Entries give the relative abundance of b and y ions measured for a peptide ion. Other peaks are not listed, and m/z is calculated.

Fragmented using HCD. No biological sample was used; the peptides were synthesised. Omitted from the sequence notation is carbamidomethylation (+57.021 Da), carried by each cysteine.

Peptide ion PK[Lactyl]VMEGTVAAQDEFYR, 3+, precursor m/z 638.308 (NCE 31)
175.119 : 937 y1
298.176 : 605 b2
338.182 : 348 y2
365.164 : 72 y5^2
397.245 : 278 b3
485.251 : 229 y3
528.285 : 195 b4
614.293 : 376 y4
693.320 : 135 y12^2
714.349 : 86 b6
729.320 : 917 y5
815.397 : 599 b7
928.416 : 1000 y7
999.453 : 387 y8

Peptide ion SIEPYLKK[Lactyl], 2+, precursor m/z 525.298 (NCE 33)
201.123 : 692 b2
219.134 : 7 y1
312.192 : 35 y4^2
330.166 : 79 b3
347.229 : 601 y2
360.718 : 203 y5^2
416.234 : 12 b7^2
427.219 : 5 b4
460.313 : 372 y3
623.376 : 285 y4
703.366 : 44 b6
720.429 : 1000 y5
831.461 : 389 b7
849.472 : 292 y6

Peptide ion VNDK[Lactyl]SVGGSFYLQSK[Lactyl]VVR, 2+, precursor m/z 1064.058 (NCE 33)
175.119 : 209 y1
214.119 : 79 b2
274.187 : 55 y2
329.146 : 125 b3
373.256 : 77 y3
529.262 : 56 b4
573.372 : 58 y4
616.294 : 54 b5
660.404 : 179 y5
788.462 : 180 y6
901.547 : 212 y7
1064.610 : 529 y8
1211.678 : 194 y9
1298.710 : 156 y10
1355.732 : 231 y11
1412.753 : 1000 y12
1511.822 : 287 y13
1598.854 : 346 y14
1913.997 : 26 y16

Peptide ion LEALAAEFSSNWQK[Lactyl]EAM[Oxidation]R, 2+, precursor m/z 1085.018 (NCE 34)
175.119 : 402 y1
243.134 : 676 b2
314.171 : 1000 b3
393.191 : 119 y3
427.255 : 84 b4
498.292 : 90 b5
522.234 : 147 y4
569.329 : 61 b6
698.372 : 47 b7
722.350 : 126 y5
850.409 : 94 y6
1019.504 : 60 b10
1036.488 : 66 y7
1237.563 : 117 y9
1324.595 : 172 y10
1471.663 : 174 y11
1600.706 : 64 y12
1742.780 : 86 y14

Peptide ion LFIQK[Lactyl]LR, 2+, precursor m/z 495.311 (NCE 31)
175.119 : 126 y1
261.160 : 488 b2
288.203 : 84 y2
308.692 : 20 y4^2
365.235 : 94 y5^2
374.244 : 26 b3
488.319 : 221 y3
616.378 : 664 y4
702.419 : 7 b5
729.462 : 1000 y5
815.503 : 2 b6
876.530 : 265 y6

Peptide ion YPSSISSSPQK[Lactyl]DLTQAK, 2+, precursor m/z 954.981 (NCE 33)
147.113 : 90 y1
218.150 : 283 y2
261.123 : 384 b2
346.208 : 191 y3
348.155 : 272 b3
435.187 : 272 b4
447.256 : 392 y4
502.275 : 195 y8^2
548.271 : 152 b5
550.801 : 119 y9^2
560.340 : 362 y5
617.801 : 53 b11^2
635.304 : 64 b6
675.367 : 326 y6
722.336 : 37 b7
782.380 : 28 b14^2
809.368 : 56 b8
873.449 : 86 y16^2
875.483 : 275 y7
1003.542 : 58 y8
1034.479 : 36 b10
1100.595 : 1000 y9
1187.627 : 366 y10
1274.659 : 413 y11
1349.622 : 78 b12
1361.691 : 928 y12
1474.775 : 121 y13
1561.807 : 147 y14
1648.839 : 186 y15

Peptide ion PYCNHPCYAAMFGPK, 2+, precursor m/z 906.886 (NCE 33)
147.113 : 104 y1
244.166 : 424 y2
261.123 : 142 b2
301.187 : 491 y3
421.154 : 276 b3
448.255 : 335 y4
535.197 : 171 b4
571.262 : 50 y10^2
579.296 : 143 y5
582.224 : 48 b9^2
617.742 : 73 b10^2
639.792 : 44 y11^2
650.333 : 109 y6
672.256 : 345 b5
696.813 : 29 y12^2
721.370 : 92 y7
769.309 : 28 b6
776.828 : 83 y13^2
858.360 : 76 y14^2
884.433 : 112 y8
929.339 : 23 b7
1044.464 : 145 y9
1092.403 : 40 b8
1141.517 : 1000 y10
1163.440 : 103 b9
1234.477 : 92 b10
1278.576 : 85 y11
1365.517 : 93 b11
1392.619 : 44 y12
1512.586 : 46 b12
1569.607 : 61 b13

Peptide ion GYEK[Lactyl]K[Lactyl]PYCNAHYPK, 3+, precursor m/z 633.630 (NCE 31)
147.113 : 870 y1
221.092 : 787 b2
244.166 : 1000 y2
272.648 : 37 y4^2
308.166 : 57 y5^2
350.135 : 148 b3
365.188 : 30 y6^2
375.687 : 15 b5^2
407.229 : 283 y3
544.288 : 88 y4
550.251 : 224 b4
729.368 : 146 y6
750.367 : 96 b5
1010.483 : 15 b7
1284.557 : 6 b9
1492.653 : 24 b11

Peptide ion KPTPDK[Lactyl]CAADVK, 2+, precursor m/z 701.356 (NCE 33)
147.113 : 641 y1
226.155 : 462 b2
246.181 : 1000 y2
327.203 : 138 b3
361.208 : 119 y3
432.245 : 75 y4
503.282 : 61 y5
539.282 : 128 b5
739.398 : 68 b6

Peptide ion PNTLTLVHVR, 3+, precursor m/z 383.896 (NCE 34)
175.119 : 851 y1
206.127 : 281 y3^2
212.103 : 309 b2
255.661 : 106 y4^2
274.187 : 421 y2
312.203 : 30 y5^2
313.151 : 335 b3
362.727 : 48 y6^2
411.246 : 1000 y3
426.235 : 67 b4
488.285 : 22 b9^2
510.315 : 812 y4
527.282 : 46 b5
623.399 : 444 y5
724.446 : 946 y6
837.531 : 242 y7
938.578 : 28 y8

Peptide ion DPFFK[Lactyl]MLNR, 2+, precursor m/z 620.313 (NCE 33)
175.119 : 655 y1
213.087 : 385 b2
267.147 : 91 y4^2
289.162 : 145 y2
360.155 : 307 b3
402.246 : 158 y3
507.224 : 63 b4
533.286 : 398 y4
562.800 : 53 y8^2
733.403 : 812 y5
880.471 : 1000 y6
1027.539 : 560 y7

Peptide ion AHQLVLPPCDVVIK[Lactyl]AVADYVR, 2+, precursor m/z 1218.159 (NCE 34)
175.119 : 255 y1
209.103 : 581 b2
274.187 : 35 y2
337.162 : 1000 b3
437.251 : 283 y3
450.246 : 739 b4
549.314 : 772 b5
623.315 : 45 y5
662.398 : 302 b6
793.420 : 70 y7
993.536 : 70 y8
1106.620 : 45 y9
1205.689 : 88 y10
1304.757 : 201 y11

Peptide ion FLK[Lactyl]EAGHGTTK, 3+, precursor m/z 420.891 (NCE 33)
147.113 : 397 y1
248.160 : 363 y2
272.148 : 150 y5^2
300.659 : 109 y6^2
336.177 : 206 y7^2
349.208 : 145 y3
406.230 : 620 y4
461.276 : 130 b3
500.757 : 732 y9^2
543.289 : 290 y5
600.310 : 495 y6
671.347 : 1000 y7
800.390 : 945 y8
1000.506 : 160 y9